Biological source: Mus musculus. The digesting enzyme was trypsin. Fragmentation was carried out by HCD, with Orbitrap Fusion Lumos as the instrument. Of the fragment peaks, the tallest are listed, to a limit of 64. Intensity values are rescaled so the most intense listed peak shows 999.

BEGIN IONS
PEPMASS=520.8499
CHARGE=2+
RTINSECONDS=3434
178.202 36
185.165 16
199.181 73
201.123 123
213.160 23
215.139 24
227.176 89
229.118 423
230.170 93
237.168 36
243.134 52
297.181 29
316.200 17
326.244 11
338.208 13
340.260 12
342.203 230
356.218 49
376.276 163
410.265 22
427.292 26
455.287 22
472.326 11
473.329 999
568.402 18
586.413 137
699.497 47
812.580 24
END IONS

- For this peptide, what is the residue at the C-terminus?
  Residue: lysine (K).

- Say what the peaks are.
  473.329 (y2), 229.118 (b2), 342.203 (b3), 376.276 (y1), 586.413 (y3), 201.123 (a2), 230.170 (intact tag), 227.176 (int IL), 199.181 (int IL-CO), 243.134 (int EI), 356.218 (int EIL), 699.497 (y4), 427.292 (a4), 215.139 (int EI-CO), 812.580 (y5), 455.287 (b4), 568.402 (y3-H2O), 338.208 (int EIL-H2O), 340.260 (int ILI)

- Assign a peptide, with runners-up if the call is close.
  {"VEILIPK[TMT6plex]": 0.95}

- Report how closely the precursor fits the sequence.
  +0.8 ppm, based on a calculated m/z of 520.8495.

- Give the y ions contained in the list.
  y1, y2, y3, y4 and y5.

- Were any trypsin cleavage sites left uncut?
  The peptide contains none.